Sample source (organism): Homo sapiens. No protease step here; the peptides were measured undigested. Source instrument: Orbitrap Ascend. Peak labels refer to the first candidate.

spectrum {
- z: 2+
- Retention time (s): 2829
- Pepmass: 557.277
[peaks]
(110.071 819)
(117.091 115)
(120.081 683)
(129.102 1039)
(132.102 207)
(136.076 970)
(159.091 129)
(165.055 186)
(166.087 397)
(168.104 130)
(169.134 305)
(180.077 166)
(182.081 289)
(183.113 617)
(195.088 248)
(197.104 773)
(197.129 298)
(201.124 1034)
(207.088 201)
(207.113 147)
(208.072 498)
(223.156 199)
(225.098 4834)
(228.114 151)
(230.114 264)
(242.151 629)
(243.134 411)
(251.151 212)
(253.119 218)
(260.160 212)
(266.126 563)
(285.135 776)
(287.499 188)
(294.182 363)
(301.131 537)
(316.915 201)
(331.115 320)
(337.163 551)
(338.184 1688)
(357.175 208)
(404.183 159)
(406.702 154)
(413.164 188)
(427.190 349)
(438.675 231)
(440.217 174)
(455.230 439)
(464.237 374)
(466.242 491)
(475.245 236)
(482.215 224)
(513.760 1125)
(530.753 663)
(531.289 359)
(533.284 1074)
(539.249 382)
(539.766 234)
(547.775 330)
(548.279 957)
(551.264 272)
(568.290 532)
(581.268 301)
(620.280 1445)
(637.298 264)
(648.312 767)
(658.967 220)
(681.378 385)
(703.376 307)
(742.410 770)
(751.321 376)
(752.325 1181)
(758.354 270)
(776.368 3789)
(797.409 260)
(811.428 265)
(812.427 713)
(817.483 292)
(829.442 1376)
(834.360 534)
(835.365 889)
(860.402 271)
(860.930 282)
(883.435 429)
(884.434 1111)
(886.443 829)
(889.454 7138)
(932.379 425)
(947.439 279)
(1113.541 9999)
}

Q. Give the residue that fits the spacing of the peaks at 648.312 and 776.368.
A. Gap 128.056: glutamine (Q), residue mass 128.059.

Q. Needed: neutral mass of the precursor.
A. Take the m/z, subtract 1.00728, multiply what remains by 2, and you get 1112.539 Da.

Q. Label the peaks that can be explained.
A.
533.284 → y4
648.312 → y5 +D
776.368 → y6 +Q
889.454 → y7 +L
513.760 → y8^2 +H
225.098 → b2 +SH
338.184 → b3 +L
466.242 → b4 +Q
581.268 → b5 +D
455.230 → b8^2 +ATR
758.354 → y6-H2O
207.088 → b2-H2O
197.104 → a2
1113.541 → parent
357.175 → int LQD
110.071 → Imm-H
159.091 → Imm-W

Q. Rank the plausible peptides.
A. SHLQDATRW
P(correct): 0.99

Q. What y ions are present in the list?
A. y4, y5, y6, y7 and y8.

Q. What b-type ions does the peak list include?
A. b2, b3, b4, b5 and b8.